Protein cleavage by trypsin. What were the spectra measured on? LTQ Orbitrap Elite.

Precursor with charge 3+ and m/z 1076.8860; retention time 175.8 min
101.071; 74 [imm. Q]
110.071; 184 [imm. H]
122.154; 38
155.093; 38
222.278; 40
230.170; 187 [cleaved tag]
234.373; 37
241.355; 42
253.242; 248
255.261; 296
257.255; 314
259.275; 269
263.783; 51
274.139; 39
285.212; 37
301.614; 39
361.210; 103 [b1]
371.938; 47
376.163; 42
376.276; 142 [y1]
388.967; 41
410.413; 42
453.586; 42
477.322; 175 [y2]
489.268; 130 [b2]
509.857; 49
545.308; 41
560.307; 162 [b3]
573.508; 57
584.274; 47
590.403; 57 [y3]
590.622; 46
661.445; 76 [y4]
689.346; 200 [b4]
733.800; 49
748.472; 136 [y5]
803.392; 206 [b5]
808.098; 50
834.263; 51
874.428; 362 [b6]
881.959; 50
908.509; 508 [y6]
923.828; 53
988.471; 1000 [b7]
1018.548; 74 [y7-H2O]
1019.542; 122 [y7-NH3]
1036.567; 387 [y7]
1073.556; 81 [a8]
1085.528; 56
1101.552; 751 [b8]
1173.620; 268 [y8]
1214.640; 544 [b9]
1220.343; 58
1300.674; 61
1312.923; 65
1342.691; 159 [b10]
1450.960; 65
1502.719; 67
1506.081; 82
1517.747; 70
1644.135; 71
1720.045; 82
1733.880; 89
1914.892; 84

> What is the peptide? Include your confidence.
(+229.16)-MQAENANIIQQLEDVEHQC(+57.02)SAITK(+229.16)
Estimated confidence: 99%

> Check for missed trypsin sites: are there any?
Missed cleavages: none.

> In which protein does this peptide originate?
Myosin heavy chain 6/7 (MGAL_10B051510, A0A8B6GIC2), residues 1282 to 1305; it is shared, with other genes numbering 2.